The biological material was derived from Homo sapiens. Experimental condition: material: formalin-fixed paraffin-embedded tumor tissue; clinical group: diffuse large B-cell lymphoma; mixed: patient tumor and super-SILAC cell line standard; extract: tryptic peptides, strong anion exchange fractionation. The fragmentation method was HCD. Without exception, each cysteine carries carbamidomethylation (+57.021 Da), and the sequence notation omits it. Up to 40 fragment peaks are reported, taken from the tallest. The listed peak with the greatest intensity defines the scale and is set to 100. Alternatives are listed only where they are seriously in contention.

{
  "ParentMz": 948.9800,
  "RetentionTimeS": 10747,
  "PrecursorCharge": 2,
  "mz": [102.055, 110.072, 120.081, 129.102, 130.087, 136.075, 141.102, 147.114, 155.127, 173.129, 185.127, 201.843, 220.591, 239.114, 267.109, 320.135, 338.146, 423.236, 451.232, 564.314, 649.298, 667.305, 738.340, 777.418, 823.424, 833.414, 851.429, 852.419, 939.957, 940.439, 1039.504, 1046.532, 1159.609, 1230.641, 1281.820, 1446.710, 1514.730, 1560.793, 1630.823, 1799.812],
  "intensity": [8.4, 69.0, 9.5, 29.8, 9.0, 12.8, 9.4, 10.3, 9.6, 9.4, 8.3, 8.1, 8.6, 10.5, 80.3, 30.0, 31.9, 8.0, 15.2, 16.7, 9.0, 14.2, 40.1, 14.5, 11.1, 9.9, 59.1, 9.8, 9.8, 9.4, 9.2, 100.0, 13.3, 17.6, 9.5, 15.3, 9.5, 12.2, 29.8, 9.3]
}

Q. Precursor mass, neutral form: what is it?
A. 1895.945 Da, the result of (m/z minus 1.00728) times 2.

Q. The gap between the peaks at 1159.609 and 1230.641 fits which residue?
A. A gap of 71.032 fits alanine (A), residue mass 71.037.

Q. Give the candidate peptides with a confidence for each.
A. HEALSEALPGDNVGFNVK
How sure: secure, 99%
Competing matches: none found

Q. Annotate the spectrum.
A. y1 147.114, y5 564.314, y7 777.418, y10 1046.532, y11 1159.609, y12 1230.641, y14 1446.710, y16 1630.823, b2 267.109, b3 338.146, b4 451.232, b6 667.305, b7 738.340, b8 851.429, y1-H2O 129.102, y1-NH3 130.087, b3-H2O 320.135, b6-H2O 649.298, b8-H2O 833.414, a2 239.114, a4 423.236, parent-H2O 2+ 939.957, internal AL 185.127, immonium E 102.055, immonium H 110.072, immonium F 120.081

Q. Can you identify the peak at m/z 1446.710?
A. m/z 1446.710: y14, the last 14 residues (SEALPGDNVGFNVK), charge 1+.

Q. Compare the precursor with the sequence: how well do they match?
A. Using the theoretical m/z of 948.9761, one obtains an error of +4.1 ppm.

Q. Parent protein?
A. Elongation factor 1-alpha 1 (EEF1A1, P68104), residues 296 to 313 (not unique: other genes encoding it, 1).

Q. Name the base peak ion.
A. Ion y10 is the peak at m/z 1046.532: the last 10 residues (PGDNVGFNVK), charge 1+.